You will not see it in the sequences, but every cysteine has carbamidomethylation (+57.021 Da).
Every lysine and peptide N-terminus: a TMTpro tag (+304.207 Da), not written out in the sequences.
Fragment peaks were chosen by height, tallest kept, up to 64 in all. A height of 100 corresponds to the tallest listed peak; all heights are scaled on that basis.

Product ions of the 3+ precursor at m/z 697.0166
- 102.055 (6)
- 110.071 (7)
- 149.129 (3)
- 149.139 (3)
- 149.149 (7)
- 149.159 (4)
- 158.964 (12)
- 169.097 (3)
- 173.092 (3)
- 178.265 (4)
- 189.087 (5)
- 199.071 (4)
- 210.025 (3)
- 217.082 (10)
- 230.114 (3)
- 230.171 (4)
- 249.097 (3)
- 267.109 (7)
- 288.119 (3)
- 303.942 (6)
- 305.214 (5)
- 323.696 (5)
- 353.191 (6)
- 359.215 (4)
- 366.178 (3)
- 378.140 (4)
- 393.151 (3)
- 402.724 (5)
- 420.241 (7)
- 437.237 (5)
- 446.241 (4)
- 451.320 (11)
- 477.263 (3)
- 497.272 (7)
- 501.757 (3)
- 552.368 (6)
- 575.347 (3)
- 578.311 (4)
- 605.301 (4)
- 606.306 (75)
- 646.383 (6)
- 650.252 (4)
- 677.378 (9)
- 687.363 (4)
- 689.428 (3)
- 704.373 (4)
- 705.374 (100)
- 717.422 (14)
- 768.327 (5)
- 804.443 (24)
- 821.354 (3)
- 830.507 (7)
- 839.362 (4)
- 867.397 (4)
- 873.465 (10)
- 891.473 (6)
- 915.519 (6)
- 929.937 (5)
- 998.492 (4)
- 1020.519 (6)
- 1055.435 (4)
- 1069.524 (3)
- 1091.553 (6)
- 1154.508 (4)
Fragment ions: none made
Top candidate: no reliable match
Measured neutral mass: 2088.028 Da

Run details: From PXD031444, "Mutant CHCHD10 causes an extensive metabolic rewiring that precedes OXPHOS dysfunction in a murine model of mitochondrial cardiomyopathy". The sample material stems from Mus musculus. Sample conditions: material: heart. Proteins were cut into peptides with trypsin. Fragmentation was carried out by HCD, with Orbitrap Fusion Lumos as the instrument.